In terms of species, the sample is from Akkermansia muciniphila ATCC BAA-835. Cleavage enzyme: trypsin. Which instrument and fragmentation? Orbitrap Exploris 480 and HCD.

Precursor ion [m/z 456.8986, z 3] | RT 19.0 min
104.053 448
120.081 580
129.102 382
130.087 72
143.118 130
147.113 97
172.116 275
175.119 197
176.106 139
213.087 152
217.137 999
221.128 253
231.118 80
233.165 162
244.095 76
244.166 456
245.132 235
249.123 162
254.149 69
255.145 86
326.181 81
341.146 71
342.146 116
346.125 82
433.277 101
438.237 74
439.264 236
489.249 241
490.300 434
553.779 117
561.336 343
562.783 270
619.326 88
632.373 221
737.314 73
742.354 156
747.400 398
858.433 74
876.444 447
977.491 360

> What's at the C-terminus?
K = lysine.

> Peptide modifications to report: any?
No, none.

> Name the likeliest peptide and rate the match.
MLFTEDAAGSAKK - secure

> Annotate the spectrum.
m/z 104.053: Imm-M
m/z 120.081: Imm-F
m/z 129.102: y1-H2O
m/z 130.087: y1-NH3
m/z 147.113: y1
m/z 217.137: a2
m/z 221.128: int. FT-CO
m/z 245.132: b2
m/z 249.123: int. FT
m/z 346.125: int. TED
m/z 433.277: y4
m/z 489.249: y10²⁺
m/z 490.300: y5
m/z 553.779: y11-H2O²⁺
m/z 561.336: y6
m/z 562.783: y11²⁺
m/z 619.326: y12²⁺
m/z 632.373: y7
m/z 737.314: b6
m/z 747.400: y8
m/z 858.433: y9-H2O
m/z 876.444: y9
m/z 977.491: y10